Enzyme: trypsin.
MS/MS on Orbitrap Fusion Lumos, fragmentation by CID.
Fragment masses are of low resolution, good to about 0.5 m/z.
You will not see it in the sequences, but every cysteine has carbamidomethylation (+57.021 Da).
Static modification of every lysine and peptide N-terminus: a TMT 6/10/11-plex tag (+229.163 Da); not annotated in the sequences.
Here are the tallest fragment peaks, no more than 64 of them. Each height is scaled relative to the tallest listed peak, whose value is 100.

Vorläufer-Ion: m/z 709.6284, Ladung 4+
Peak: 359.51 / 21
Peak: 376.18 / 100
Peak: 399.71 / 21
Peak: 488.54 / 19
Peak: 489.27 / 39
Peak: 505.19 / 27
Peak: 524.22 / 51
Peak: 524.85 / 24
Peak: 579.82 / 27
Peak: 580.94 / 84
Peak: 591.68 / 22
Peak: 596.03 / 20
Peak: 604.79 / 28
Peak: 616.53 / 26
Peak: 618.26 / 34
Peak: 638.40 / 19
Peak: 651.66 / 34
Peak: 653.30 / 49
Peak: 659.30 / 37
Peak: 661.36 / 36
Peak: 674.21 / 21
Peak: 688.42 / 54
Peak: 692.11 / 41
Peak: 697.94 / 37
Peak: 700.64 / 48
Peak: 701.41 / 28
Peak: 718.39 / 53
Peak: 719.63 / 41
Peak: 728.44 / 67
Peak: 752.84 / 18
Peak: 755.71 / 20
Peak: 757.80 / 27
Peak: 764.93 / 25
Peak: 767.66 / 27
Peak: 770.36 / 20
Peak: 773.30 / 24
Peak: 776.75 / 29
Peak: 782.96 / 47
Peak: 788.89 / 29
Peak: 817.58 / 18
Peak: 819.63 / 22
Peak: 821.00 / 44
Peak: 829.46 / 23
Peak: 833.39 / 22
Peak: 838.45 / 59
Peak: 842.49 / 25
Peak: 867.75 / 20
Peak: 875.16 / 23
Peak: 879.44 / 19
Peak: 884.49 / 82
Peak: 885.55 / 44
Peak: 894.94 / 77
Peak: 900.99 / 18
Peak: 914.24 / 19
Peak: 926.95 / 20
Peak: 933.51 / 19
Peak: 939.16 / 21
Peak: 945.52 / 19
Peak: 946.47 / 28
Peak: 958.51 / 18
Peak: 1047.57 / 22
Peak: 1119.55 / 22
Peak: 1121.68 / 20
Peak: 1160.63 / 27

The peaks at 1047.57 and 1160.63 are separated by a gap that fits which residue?
A gap of 113.06 fits leucine or isoleucine (L/I), residue mass 113.08.

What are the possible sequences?
1. ALDLLEYIDEEEDININDLK	0.99

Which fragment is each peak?
376.18,y1
489.27,y2
718.39,y4
945.52,y6
838.45,y12^2
894.94,y13^2
884.49,b6
1047.57,b7
1160.63,b8
767.66,b11^2
946.47,b14^2
885.55,b6 iso1

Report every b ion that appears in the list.
b6, b7, b8, b11 and b14.

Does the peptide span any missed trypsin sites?
No site was missed.